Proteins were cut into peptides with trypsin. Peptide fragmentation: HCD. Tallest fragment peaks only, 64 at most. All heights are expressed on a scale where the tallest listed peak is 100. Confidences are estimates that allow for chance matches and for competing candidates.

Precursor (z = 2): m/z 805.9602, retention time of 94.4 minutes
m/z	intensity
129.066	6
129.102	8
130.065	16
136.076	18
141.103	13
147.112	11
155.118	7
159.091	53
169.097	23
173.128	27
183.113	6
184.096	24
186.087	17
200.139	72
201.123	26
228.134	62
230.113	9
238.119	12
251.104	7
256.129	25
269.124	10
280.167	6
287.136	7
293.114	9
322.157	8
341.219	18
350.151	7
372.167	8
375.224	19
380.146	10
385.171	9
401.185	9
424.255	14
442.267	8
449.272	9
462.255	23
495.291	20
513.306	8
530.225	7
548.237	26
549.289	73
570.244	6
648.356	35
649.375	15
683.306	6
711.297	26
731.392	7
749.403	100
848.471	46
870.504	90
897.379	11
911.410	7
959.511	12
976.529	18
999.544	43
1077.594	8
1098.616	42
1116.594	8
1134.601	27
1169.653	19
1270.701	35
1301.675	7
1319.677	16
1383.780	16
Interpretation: [Carbamidomethyl]-GIITAVEPSTPTVLR (prob. 35%)
Peak labels:
870.504,y8
999.544,y9
1098.616,y10
1169.653,y11
1270.701,y12
1383.780,y13
228.134,b2
341.219,b3
442.267,b4
513.306,b5
424.255,b4-H2O
495.291,b5-H2O
200.139,a2